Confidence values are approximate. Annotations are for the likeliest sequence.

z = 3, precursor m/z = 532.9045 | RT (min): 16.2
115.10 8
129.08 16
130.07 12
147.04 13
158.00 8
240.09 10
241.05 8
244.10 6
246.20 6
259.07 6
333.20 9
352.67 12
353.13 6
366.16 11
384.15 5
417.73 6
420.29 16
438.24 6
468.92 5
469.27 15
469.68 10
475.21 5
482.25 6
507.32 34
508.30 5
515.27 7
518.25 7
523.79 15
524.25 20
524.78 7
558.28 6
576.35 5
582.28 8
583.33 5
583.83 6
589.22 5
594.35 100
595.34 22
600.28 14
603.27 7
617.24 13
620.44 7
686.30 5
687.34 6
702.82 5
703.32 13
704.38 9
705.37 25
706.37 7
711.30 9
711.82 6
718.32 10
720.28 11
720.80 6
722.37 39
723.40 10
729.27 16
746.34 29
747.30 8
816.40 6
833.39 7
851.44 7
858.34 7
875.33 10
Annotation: y1 +K 147.04 | y2 +V 246.20 | y3 +S 333.20 | y4 +S 420.29 | y5 +S 507.32 | y6 +S 594.35 | y7 +Q 722.37 | y8 +E 851.44 | y13(2+) 720.28 | b1 +(carb)-N 158.00 | b5 617.24 | b6 +E 746.34 | b7 +E 875.33 | b7(2+) 438.24 | y1-H2O 129.08 | y6-H2O 576.35 | y7-NH3 705.37 | y7-H2O(2+) 352.67 | y8-H2O 833.39 | y13-H2O(2+) 711.30 | b3-NH3 384.15 | b5-NH3 600.28 | b6-NH3 729.27 | b7-NH3 858.34 | a6 718.32 | y5 isotope 508.30 | y6 isotope 595.34 | y7-NH3 isotope 706.37 | y7 isotope 723.40 | b6 isotope 747.30
Peptide matches:
1. (carb)-NDKSEEEQSSSSVK (very likely)
Modifications: carbamylation on the N-terminus
Explained intensity: 64%
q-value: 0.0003
From protein: Heterogeneous nuclear ribonucleoproteins C1/C2 (HNRNPC, P07910)
Residues: 230-243
Neutral mass: 1595.692 Da

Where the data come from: Species: Homo sapiens. The protease used was trypsin. Instrument and fragmentation method: Orbitrap Fusion Lumos, HCD. Fragment masses are of low resolution, good to about 0.5 m/z.